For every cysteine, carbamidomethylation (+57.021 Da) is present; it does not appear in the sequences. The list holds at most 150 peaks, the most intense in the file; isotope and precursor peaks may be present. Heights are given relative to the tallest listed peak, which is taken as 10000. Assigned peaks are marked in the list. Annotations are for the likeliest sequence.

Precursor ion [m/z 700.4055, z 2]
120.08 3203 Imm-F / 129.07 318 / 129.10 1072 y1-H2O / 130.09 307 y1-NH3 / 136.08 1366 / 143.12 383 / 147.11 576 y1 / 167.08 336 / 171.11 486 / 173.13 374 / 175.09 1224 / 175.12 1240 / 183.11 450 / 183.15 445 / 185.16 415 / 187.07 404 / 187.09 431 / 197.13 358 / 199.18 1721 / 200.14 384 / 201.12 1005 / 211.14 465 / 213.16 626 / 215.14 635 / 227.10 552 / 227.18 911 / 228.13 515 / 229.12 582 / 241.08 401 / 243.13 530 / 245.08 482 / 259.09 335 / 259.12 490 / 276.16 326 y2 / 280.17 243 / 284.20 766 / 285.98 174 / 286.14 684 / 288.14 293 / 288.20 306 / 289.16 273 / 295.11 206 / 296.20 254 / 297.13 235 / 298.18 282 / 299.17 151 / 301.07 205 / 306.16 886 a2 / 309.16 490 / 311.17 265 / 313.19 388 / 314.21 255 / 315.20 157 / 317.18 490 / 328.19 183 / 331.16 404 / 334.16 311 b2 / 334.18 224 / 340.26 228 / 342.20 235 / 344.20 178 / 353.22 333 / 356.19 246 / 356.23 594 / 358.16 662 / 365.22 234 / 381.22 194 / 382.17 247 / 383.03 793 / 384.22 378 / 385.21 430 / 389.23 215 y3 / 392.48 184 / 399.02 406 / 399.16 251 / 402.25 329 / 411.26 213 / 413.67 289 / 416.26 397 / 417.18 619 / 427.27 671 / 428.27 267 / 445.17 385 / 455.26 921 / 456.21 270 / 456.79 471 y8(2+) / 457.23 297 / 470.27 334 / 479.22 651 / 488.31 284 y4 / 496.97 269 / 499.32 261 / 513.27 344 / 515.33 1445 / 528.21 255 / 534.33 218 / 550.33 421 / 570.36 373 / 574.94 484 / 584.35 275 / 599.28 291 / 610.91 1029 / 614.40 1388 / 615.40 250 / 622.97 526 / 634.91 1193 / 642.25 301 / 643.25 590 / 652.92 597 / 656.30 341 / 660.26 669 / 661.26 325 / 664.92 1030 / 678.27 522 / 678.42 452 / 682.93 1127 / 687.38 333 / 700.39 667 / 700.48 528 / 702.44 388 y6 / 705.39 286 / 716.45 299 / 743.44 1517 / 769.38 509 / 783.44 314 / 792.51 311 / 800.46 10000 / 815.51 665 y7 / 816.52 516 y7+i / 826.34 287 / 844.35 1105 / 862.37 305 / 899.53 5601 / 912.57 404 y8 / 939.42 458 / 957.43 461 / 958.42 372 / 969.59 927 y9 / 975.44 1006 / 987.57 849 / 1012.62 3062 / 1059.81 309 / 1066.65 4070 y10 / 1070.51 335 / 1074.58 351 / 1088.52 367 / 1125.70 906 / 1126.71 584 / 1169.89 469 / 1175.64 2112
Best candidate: FWPGPLTLVLEK (90%)
Calculated mass: 1398.7911 Da
Bond coverage: 9 of 11
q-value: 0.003
Residues the ladder does not order: F1-W2, T7-L8

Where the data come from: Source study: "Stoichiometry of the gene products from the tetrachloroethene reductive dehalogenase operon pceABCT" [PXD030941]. Digest: trypsin. Acquired on Orbitrap Exploris 480.